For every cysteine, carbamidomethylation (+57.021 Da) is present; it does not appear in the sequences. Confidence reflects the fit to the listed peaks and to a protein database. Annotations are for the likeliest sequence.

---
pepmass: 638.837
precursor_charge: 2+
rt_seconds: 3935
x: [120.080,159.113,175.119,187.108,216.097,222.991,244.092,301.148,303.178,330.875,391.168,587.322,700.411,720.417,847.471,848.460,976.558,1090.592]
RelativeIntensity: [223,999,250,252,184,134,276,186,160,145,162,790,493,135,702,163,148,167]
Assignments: 120.08 = imm(F) | 159.11 = a2 | 175.12 = y1 | 187.11 = b2 | 216.10 = int. NE-CO | 244.09 = int. NE | 301.15 = b3 | 303.18 = y2 | 587.32 = y5 | 700.41 = y6 | 847.47 = y7
Leading candidate: SVNEFLGNLQR
Confidence in the match: secure
Alternative assignments: -
Formula: C55H89N17O18
Calculated monoisotopic mass: 1275.6571 Da
Matched intensity: 81%
Bonds covered: 7 of 10
Protein match: Trigger factor (tig, Q04M73)
Species: Streptococcus pneumoniae
Precursor neutral mass: 1275.659 Da
Order not shown by the fragments: S1-V2, G7-L9

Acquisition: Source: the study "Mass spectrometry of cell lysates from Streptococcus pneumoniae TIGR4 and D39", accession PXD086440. Species listed for the study: Streptococcus pneumoniae TIGR4 and Streptococcus pneumoniae D39. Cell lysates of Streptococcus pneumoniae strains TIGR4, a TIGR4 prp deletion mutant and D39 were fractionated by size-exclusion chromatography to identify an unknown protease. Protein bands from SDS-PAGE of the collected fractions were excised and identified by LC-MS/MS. The sample: strain: D39; genotype: wild type; material: cell lysate; extract: size-exclusion fractions 4-5, >10 kDa, SDS-PAGE band. Digestion protease: trypsin. The data come from Q Exactive HF.